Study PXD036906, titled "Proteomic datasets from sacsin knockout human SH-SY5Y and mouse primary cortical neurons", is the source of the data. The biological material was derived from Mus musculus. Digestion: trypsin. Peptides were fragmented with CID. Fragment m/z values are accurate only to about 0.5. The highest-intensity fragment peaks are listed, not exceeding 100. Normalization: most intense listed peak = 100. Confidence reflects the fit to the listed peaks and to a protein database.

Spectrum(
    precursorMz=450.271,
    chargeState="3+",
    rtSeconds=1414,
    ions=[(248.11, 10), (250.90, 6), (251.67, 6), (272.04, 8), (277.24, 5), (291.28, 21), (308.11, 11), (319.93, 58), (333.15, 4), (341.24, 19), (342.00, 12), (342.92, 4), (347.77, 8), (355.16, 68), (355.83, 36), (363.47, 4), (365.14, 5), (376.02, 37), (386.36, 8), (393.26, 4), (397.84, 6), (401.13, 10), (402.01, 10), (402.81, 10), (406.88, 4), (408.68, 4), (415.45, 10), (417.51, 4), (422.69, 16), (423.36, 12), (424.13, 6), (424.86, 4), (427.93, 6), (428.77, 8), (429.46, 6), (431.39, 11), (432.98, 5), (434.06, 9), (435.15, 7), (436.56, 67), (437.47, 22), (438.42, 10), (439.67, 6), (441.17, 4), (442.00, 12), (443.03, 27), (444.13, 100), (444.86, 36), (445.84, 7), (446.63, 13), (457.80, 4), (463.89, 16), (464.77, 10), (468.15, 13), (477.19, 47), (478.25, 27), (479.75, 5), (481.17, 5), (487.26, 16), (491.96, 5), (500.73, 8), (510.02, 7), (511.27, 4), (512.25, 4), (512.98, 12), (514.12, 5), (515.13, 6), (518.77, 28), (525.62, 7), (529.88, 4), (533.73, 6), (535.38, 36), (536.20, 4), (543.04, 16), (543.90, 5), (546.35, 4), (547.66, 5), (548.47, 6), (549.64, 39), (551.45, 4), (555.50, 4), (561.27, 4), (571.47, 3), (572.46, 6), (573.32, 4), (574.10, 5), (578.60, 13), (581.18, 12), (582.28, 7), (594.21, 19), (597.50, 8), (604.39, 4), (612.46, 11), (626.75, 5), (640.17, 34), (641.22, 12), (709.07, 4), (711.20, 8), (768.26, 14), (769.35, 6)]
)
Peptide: [TMT6plex]-TLHGAYTK[TMT6plex] [0.99]
PTMs: a TMT 6/10/11-plex tag on the N-terminus and a TMT 6/10/11-plex tag on K8 | Chemical formula: C56[13C]8H103N13[15N]2O16 | Calculated monoisotopic mass: 1347.7916 Da | Share of listed intensity explained: 29% | Backbone bonds with an ion: 5 of 7 | Source protein: Dedicator of cytokinesis protein 11 (Dock11, A2AF47) | Residues: 1741-1748 | Protein's organism: Mus musculus
Fragment annotation:
319.93 → b4 2+
355.16 → b5 2+
376.02 → y1
436.56 → b6 2+
477.19 → y2
487.26 → b7 2+
581.18 → b3
640.17 → y3
641.22 → y3 iso1
711.20 → y4
768.26 → y5
769.35 → y5 iso1